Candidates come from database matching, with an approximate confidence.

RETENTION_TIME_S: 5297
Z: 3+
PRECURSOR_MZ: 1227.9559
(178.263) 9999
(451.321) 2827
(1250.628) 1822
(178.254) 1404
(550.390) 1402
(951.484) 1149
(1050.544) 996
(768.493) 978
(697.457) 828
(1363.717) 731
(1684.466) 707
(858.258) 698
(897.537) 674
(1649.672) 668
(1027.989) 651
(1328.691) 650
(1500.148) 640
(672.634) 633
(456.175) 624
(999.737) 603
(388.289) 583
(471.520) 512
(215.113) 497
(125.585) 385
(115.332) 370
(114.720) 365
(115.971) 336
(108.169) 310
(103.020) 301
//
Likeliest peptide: MK[+304.2071]EEEVEALLAGQEDSNGC[+57.0215]INYEAFVK[+304.2071]
Assignment confidence: 90%
Modifications: a TMTpro tag on K2, carbamidomethylation on C19 and a TMTpro tag on K27
Formula: C147[13C]14H255N35[15N]4O54S2
Intensity explained: 35%
Bond coverage: 9 of 26
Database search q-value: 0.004
Source protein: Myosin light chain 1/3, skeletal muscle isoform (Myl1, P05977)
Protein positions: 157-183
Measured neutral mass: 3680.846 Da
Order taken from the database: M1-E5, E7-A8, L10-Y22
Fragment annotation:
451.321	y_1
550.390	y_2
697.457	y_3
768.493	y_4
897.537	y_5
951.484	b_5
1050.544	b_6
1250.628	b_8
1363.717	b_9

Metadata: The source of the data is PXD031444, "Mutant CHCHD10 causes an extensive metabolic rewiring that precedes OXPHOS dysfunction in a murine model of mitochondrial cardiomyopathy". The sample originates from Mus musculus. Heart tissue was minced, homogenized and lysed in 9 M urea, 50 mM Tris pH 8 with phosphatase and protease inhibitors. LC-MS/MS was run on an Orbitrap Fusion Lumos. Digestion: trypsin. Fragmentation by HCD; spectra measured on Orbitrap Fusion Lumos.